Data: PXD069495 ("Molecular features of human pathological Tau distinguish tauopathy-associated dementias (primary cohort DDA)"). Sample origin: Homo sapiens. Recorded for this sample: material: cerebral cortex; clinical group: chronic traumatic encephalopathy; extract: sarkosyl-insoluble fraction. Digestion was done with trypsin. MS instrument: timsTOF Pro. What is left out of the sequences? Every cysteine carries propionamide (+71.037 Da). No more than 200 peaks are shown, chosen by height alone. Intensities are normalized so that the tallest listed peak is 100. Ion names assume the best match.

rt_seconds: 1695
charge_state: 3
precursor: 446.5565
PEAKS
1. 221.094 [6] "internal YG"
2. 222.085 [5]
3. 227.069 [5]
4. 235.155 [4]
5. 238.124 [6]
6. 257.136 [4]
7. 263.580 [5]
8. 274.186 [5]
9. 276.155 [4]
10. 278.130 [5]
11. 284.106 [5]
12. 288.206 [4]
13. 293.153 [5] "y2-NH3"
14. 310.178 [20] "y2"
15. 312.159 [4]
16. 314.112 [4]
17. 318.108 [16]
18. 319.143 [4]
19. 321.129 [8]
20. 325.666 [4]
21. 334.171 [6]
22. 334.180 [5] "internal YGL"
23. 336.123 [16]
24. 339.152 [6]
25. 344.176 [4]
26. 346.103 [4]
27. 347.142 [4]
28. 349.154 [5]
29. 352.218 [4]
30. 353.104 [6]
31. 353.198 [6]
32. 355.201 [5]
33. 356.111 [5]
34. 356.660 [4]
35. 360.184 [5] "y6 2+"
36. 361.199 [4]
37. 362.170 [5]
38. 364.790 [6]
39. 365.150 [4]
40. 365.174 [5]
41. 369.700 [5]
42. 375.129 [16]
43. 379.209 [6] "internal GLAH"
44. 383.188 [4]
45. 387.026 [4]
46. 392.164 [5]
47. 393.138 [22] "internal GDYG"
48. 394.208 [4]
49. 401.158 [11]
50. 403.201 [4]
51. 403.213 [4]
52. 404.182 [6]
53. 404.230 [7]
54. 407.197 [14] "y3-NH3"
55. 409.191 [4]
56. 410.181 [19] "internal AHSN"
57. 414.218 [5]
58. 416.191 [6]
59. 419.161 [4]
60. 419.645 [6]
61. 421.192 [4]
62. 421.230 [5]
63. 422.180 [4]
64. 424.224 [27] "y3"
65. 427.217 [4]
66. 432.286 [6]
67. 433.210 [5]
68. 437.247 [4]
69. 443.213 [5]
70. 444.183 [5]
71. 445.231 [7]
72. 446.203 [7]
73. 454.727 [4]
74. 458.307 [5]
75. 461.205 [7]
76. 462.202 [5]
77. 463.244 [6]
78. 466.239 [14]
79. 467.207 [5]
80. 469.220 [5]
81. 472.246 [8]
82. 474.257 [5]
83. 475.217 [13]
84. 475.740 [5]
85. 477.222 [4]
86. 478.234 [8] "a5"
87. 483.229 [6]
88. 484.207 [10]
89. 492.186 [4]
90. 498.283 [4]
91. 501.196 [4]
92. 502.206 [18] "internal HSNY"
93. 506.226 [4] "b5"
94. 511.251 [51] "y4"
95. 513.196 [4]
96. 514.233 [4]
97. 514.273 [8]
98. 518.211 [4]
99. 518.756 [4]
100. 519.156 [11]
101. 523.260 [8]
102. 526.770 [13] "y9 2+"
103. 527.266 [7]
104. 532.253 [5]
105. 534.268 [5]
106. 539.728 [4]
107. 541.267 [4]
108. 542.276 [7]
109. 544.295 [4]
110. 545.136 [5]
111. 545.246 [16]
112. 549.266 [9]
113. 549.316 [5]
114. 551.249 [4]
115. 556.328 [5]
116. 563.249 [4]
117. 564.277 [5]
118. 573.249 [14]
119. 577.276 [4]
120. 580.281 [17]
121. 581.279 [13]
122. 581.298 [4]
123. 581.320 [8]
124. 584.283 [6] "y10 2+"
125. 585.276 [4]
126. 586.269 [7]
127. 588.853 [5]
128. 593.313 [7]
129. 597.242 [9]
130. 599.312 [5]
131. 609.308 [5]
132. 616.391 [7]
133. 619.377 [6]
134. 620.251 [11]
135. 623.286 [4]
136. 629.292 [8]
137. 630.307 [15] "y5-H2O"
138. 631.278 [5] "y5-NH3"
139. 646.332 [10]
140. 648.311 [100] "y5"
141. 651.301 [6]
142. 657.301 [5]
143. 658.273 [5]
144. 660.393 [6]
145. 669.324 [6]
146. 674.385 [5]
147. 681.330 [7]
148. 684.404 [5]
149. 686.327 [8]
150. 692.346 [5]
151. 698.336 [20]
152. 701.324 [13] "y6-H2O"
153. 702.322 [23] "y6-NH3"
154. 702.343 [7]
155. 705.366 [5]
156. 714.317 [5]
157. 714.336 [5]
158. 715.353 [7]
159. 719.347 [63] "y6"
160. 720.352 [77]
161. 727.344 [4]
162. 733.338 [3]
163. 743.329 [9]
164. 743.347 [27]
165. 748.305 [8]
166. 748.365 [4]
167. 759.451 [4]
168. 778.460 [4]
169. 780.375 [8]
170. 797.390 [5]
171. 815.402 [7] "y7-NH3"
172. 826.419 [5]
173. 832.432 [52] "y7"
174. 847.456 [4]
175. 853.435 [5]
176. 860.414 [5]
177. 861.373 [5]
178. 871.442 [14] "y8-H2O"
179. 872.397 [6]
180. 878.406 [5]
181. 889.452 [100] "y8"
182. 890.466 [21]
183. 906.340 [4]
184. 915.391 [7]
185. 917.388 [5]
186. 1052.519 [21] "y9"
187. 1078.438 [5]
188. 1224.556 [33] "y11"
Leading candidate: IGDYGLAHSNYK (very strong)
Modifications: none; Monoisotopic mass: 1336.6412 Da; Error: +4.9 ppm; Intensity explained: 38%; Bond coverage: 10 of 11